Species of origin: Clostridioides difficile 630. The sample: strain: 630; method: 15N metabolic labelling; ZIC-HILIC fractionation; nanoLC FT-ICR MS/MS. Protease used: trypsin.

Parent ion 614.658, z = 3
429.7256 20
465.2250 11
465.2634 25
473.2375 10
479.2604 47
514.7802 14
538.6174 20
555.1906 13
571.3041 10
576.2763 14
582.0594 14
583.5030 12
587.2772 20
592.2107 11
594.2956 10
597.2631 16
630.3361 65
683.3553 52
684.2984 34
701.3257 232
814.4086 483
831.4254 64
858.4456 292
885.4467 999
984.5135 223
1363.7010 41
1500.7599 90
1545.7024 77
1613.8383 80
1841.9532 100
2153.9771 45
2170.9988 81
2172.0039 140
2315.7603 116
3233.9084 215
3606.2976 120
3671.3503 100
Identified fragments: y3 +YYK = 473.2375 | y4 +N = 587.2772 | y5 +N = 701.3257 | y6 +I = 814.4086 | y7 +A = 885.4467 | y8 +V = 984.5135 | y11 +LEH = 1363.7010 | y12 +H = 1500.7599 | y13 +L = 1613.8383 | y13+++ = 538.6174 | b4 = 479.2604 | b7 +LEH = 858.4456 | b7++ = 429.7256 | b9++ +VA = 514.7802 | y5-NH3 = 684.2984 | precursor = 1841.9532
Candidate: LDLHLEHVAINNYYK
Estimated confidence: 0.99
Other contenders: none
Modified residues: none | Elemental formula: C85H128N22O24 | Theoretical neutral mass: 1840.9472 Da | Bond coverage: 9 of 14 | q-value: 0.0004 | Protein: Bacterioferritin (CD630_28650, Q183U9) | Protein positions: 126-140 | Neutral mass: 1840.952 Da | Residues the ladder does not order: L1-D2, L5-H7, Y13-K15